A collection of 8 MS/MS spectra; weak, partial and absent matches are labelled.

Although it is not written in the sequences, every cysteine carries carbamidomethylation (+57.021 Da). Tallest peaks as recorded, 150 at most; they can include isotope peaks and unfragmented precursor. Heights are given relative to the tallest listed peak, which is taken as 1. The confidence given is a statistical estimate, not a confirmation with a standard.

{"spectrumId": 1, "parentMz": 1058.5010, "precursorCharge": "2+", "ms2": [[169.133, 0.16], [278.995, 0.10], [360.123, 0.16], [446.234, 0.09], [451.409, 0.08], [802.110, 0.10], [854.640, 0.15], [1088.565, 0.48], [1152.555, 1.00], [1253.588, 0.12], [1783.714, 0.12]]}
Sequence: no confident match

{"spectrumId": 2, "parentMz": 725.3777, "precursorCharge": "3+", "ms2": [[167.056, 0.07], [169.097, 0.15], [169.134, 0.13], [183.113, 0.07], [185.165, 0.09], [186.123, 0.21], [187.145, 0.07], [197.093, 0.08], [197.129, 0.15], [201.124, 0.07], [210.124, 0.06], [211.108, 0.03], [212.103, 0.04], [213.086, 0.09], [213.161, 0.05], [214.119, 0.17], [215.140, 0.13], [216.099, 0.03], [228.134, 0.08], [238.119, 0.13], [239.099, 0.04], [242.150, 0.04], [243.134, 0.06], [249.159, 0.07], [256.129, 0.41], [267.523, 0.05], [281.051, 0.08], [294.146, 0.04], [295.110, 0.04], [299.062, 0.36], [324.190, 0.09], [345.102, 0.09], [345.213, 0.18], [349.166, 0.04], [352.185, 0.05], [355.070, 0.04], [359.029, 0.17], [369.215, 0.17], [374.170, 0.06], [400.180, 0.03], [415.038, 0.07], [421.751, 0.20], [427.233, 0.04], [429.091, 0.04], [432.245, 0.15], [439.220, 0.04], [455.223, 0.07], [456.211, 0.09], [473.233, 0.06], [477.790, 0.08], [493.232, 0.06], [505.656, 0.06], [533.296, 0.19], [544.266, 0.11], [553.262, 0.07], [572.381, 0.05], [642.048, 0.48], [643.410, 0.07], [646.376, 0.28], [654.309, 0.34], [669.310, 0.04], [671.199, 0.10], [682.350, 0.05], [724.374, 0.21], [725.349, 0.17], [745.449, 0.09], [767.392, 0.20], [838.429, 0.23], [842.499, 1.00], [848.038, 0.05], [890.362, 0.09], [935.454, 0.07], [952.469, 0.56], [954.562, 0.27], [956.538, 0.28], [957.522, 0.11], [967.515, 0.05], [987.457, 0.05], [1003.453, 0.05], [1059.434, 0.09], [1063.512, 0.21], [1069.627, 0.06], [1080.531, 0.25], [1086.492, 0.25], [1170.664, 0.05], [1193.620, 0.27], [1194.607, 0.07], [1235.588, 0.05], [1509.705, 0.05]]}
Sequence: TGTNVAGCELTLNPVITSPTK selected as M+1
Confidence: confident
Bond coverage: 14 of 20; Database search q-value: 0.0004; Protein's organism: Flavobacterium johnsoniae
Ion assignments: 228.134 [internal-VAG]; 345.213 [y3]; 374.170 [b4]; 421.751 [y8++]; 432.245 [y4]; 455.223 [b5-H2O]; 456.211 [b5-NH3]; 473.233 [b5]; 533.296 [y5]; 544.266 [b6]; 646.376 [y6]; 745.449 [y7]; 842.499 [y8]; 890.362 [b9]; 956.538 [y9]; 957.522 [y18++]; 1003.453 [b10]; 1069.627 [y10]; 1086.492 [b11-H2O]; 1170.664 [y11]; 1509.705 [b15-H2O]

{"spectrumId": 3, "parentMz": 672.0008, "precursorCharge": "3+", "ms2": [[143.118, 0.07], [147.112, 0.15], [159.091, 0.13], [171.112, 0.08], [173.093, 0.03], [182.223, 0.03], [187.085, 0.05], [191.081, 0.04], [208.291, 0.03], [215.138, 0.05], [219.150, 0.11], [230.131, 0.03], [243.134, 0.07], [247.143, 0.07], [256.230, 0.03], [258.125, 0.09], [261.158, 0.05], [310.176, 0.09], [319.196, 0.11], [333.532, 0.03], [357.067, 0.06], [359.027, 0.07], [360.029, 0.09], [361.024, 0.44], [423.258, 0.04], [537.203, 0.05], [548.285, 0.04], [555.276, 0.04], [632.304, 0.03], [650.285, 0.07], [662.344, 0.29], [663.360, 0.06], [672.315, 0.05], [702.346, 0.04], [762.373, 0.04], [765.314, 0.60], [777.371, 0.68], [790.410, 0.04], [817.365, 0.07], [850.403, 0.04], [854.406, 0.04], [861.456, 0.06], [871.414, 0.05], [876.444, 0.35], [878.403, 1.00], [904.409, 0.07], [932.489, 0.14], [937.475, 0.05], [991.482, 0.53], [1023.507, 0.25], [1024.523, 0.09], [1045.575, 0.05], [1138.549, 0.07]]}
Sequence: (+42.01)-HQDNLDLLFVDGNTATAK
Confidence: fairly confident
Bond coverage: 10 of 17; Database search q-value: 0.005; Protein's organism: Flavobacterium johnsoniae
Ion assignments: 147.112 [y1]; 173.093 [internal-TA]; 219.150 [internal-FV-CO]; 247.143 [internal-FV]; 261.158 [internal-LF]; 319.196 [y3]; 537.203 [b4]; 650.285 [b5]; 662.344 [y7]; 765.314 [b6]; 777.371 [y8]; 850.403 [a7]; 876.444 [y9]; 878.403 [b7]; 991.482 [b8]; 1023.507 [y10]; 1138.549 [b9]

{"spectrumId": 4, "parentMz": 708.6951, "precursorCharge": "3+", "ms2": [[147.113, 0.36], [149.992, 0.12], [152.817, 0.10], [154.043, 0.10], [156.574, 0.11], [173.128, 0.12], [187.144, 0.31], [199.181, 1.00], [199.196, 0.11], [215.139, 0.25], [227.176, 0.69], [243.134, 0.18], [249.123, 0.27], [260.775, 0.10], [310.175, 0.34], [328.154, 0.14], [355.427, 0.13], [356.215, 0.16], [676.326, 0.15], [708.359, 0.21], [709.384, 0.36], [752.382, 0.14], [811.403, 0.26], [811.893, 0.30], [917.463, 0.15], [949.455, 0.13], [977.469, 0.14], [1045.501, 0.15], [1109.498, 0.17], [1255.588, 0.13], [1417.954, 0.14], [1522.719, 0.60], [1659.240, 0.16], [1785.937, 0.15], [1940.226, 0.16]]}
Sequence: LLEFVTAAGITHGM(+15.99)DELYK
Confidence: fairly confident
Bond coverage: 7 of 18; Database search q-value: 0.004; Protein's organism: Aequorea victoria
Ion assignments: 147.113 [y1]; 187.144 [internal-IT-CO]; 199.181 [a2]; 215.139 [internal-IT]; 227.176 [b2]; 243.134 [internal-LE]; 310.175 [y2]; 356.215 [b3]; 811.403 [y15++]; 949.455 [y17++]; 1045.501 [y9-CH4SO]; 1109.498 [y9]; 1522.719 [y14]

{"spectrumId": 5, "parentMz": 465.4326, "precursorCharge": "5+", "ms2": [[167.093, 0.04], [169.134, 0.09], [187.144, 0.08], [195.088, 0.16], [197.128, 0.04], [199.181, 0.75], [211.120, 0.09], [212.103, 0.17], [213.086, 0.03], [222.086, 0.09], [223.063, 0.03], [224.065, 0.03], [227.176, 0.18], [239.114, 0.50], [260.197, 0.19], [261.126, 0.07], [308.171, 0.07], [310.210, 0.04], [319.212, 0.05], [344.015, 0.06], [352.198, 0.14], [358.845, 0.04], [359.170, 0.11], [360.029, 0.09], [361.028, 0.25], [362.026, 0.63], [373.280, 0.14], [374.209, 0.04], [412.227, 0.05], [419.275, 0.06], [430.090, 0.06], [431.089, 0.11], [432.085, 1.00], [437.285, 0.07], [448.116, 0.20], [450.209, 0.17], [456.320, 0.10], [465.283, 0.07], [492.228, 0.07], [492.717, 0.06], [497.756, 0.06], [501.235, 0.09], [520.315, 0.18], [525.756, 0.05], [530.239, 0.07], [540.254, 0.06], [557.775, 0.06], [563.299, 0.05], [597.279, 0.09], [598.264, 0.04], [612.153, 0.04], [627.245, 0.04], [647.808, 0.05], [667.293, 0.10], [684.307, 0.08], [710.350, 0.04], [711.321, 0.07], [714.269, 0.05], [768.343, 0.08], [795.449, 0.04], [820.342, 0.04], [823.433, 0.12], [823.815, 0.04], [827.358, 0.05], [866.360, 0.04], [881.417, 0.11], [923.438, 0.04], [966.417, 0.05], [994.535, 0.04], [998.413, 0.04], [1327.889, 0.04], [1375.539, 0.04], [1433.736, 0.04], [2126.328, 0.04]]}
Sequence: IITHPNFNGNTLDNDIM(+15.99)LIK + an aluminium ion in place of three protons (+23.958 Da) (site open)
Confidence: tentative
Ion assignments: 187.144 [y3++]; 199.181 [a2]; 227.176 [b2]; 260.197 [y2]; 310.210 [b3-H2O]; 352.198 [internal-ITH]; 359.170 [internal-PNF]; 373.280 [y3]; 374.209 [internal-IM(+15.99)L]; 412.227 [b7++]; 450.209 [internal-THPN]; 456.320 [y4-CH4SO]; 492.228 [y8-H2O++]; 492.717 [y8-NH3++]; 497.756 [b9++]; 501.235 [y8++]; 520.315 [y4]; 530.239 [internal-PNFNG]; 557.775 [y9++]; 795.449 [a7]; 823.433 [b7]; 881.417 [y15++]

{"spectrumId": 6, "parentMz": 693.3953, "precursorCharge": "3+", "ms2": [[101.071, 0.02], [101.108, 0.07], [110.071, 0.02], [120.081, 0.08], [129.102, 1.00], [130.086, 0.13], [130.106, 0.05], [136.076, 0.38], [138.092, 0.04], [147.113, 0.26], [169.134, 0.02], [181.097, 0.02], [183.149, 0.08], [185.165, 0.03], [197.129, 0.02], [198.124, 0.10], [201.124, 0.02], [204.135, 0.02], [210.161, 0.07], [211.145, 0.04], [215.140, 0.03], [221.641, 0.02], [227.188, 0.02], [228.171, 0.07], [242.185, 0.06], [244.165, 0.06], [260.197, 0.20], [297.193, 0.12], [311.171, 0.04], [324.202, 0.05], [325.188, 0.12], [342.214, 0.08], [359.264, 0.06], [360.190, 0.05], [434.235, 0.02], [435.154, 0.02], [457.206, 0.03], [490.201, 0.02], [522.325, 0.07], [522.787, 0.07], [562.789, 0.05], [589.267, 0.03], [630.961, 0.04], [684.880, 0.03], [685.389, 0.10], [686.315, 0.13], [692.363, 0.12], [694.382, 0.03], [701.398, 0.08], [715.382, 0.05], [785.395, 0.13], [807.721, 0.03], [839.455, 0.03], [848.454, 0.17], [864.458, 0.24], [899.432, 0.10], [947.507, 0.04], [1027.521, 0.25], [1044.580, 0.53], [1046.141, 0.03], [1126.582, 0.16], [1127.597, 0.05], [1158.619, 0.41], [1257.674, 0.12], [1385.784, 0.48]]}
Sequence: no confident match

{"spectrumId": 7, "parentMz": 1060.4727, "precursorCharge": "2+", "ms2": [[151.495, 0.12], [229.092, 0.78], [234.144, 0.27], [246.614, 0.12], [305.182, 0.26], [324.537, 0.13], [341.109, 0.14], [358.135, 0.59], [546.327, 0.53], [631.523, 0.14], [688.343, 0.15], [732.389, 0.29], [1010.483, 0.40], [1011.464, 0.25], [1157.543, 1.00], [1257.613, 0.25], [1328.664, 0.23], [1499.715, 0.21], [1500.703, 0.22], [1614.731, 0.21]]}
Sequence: NNEFNGNAVFYDSDGAVASK selected as M+1
Confidence: fairly confident
Bond coverage: 6 of 19; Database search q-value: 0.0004; Protein's organism: Flavobacterium johnsoniae
Ion assignments: 229.092 [b2]; 234.144 [y2]; 305.182 [y3]; 341.109 [b3-NH3]; 358.135 [b3]; 1500.703 [y15]; 1614.731 [y16]

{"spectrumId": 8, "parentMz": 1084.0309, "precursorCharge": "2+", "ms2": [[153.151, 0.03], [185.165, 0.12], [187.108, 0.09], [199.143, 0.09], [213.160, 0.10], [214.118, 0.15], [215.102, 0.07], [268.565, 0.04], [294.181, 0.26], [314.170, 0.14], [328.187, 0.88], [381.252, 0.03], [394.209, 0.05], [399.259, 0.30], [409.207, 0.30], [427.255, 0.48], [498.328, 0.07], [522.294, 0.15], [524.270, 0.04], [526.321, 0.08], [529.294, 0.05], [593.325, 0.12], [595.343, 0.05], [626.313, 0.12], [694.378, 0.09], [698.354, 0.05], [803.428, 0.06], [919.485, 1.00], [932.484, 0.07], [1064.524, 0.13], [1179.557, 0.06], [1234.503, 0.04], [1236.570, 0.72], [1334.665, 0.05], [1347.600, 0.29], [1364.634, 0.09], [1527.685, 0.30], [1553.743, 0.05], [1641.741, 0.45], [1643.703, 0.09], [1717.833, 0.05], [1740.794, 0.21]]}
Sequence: DVVLPAEDKKEEVM(+15.99)FMNR selected as M+1
Confidence: doubtful
Competing matches: DVVLPAEDKKEEVMFM(+15.99)NR selected as M+1, doubtful
The fragments leave the site open.
Ion assignments for the leading candidate: 187.108 [a2]; 215.102 [b2]; 314.170 [b3]; 399.259 [a4]; 427.255 [b4]; 595.343 [b6]

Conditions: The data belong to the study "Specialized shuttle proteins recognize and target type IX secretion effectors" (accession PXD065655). Species: Flavobacterium johnsoniae. Cells cross-linked with DSSO, lysed in DDM, anti-GFP agarose pull-down, short SDS-PAGE stacking, in-gel trypsin digest; nanoLC C18 50 cm, Q Exactive Plus, data-dependent top-10 HCD, label-free quantification. Digestion enzyme: trypsin. Data acquired on Q Exactive Plus. These are deconvoluted peaks, so an ion of higher charge, the precursor included, can appear at its 1+ m/z.